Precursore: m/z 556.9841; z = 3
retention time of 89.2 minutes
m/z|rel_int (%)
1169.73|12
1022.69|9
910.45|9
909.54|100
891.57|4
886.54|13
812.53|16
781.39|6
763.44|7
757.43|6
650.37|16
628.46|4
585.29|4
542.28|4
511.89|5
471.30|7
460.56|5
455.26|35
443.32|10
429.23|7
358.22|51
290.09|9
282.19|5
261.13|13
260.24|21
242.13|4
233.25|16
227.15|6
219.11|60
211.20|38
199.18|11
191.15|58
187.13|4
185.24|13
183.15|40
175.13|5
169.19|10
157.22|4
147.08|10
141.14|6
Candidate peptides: {"AFAPIFIPPSRPDLK": "99%"}
Modifications: none
Chemical formula: C81H125N19O19
Theoretical neutral mass: 1667.9399 Da
Error: -5.7 ppm
Protein match: Uncharacterized protein (AB1Y20_015074, A0AB34K0B6)
Species: Prymnesium parvum
Annotation: y1 at 147.08, a2 at 191.15, b2 at 219.11, y2-H2O at 242.13, y2 at 260.24, b3 at 290.09, y6²⁺ or y3-NH3 at 358.22, b8²⁺ at 429.23, y8²⁺ at 455.26, y9²⁺ at 511.89, y10²⁺ at 585.29, y5 at 628.46, y7 at 812.53, y8-H2O at 891.57, y8 at 909.54, y8 iso1 at 910.45, y9 at 1022.69, y10 at 1169.73

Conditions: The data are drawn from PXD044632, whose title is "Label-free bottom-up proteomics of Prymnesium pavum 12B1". Organism(s): Prymnesium parvum. Sample conditions: strain: 12B1; material: lyophilized cell pellet; extract: tryptic peptides (urea/SDS lysate). The protease used was trypsin. How were the spectra acquired? On Orbitrap Fusion, using HCD. Low-resolution MS/MS; allow 0.5 m/z on fragment masses.